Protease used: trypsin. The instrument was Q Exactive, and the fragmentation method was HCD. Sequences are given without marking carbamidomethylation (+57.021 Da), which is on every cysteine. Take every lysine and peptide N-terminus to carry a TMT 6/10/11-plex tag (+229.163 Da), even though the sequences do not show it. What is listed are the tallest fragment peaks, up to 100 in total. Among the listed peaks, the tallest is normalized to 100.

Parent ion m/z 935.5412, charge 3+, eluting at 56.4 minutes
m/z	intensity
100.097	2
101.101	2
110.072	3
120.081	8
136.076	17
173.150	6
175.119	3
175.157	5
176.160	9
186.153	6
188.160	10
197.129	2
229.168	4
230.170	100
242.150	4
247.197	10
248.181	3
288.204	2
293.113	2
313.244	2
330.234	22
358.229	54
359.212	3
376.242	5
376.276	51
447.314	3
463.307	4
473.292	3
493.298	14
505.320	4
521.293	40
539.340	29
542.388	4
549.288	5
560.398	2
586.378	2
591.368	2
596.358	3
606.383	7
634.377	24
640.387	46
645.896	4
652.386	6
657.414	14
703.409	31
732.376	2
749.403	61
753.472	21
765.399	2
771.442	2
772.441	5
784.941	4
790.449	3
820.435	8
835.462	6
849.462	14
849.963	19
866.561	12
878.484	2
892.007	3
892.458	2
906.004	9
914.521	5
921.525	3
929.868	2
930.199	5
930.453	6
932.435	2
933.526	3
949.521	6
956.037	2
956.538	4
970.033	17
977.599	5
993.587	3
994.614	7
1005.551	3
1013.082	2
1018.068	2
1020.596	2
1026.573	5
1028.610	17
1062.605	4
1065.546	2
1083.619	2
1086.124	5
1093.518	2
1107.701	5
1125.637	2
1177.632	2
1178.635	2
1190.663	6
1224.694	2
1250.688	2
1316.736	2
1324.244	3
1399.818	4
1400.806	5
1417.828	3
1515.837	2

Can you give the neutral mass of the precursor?
Take the m/z, subtract 1.00728, multiply what remains by 3, and you get 2803.602 Da.

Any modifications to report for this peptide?
Modified: yes (deamidation on N4).

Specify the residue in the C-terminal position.
Residue: lysine (K).

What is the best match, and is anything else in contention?
QYIN[Deamidated]AIKDYELQLITYK
Est. probability: 0.99
Runners-up: none

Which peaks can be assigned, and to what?
376.28 [y1+], 539.34 [y2+], 640.39 [y3+], 753.47 [y4+], 866.56 [y5+], 994.61 [y6+], 1107.70 [y7+], 1028.61 [y13++], 1086.12 [y14++], 358.23 [b1+], 521.29 [b2+], 634.38 [b3+], 749.40 [b4+], 820.44 [b5+], 933.53 [b6+], 645.90 [b7++], 703.41 [b8++], 784.94 [b9++], 849.46 [b10++], 906.00 [b11++], 970.03 [b12++], 1026.57 [b13++], 732.38 [b4-NH3+], 1018.07 [b13-NH3++], 330.23 [a1+], 493.30 [a2+], 606.38 [a3+], 929.87 [parent-NH3+++], 242.15 [internal LQ], 293.11 [internal YE], 473.29 [internal KD], 542.39 [internal AIK], 586.38 [internal IKD], 657.41 [internal N[Deamidated]AIK], 765.40 [internal KDYE], 136.08 [Y immonium], 230.17 [cleaved tag], 849.96 [b10++ iso1], 930.20 [parent-NH3+++ iso1]

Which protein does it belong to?
Plectin (Plec, Q9QXS1), residues 1419 to 1435.